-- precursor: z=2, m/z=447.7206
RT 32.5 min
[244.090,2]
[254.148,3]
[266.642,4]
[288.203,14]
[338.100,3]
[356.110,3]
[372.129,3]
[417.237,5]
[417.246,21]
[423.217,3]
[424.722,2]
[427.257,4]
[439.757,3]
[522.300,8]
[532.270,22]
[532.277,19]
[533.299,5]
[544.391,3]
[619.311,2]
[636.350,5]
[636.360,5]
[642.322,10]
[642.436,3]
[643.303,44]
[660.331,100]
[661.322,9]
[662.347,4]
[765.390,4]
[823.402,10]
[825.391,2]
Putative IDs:
* AYQDELR, probability 98%
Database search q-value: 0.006
Precursor neutral mass: 893.427 Da
Stretches of unproven order: L6-R7
Ions assigned: y5 = 660.331; y5-NH3 = 643.303; y4 = 532.270; y3 = 417.246; y2 = 288.203; y6 = 823.402; y5-H2O = 642.322; y4++ = 266.642

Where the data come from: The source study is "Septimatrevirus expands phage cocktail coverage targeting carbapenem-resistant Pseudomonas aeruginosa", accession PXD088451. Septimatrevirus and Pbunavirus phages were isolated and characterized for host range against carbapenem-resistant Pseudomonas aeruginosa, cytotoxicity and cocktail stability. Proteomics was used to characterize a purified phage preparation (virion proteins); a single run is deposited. Peptides were produced with trypsin as the protease. Data were collected on timsTOF HT.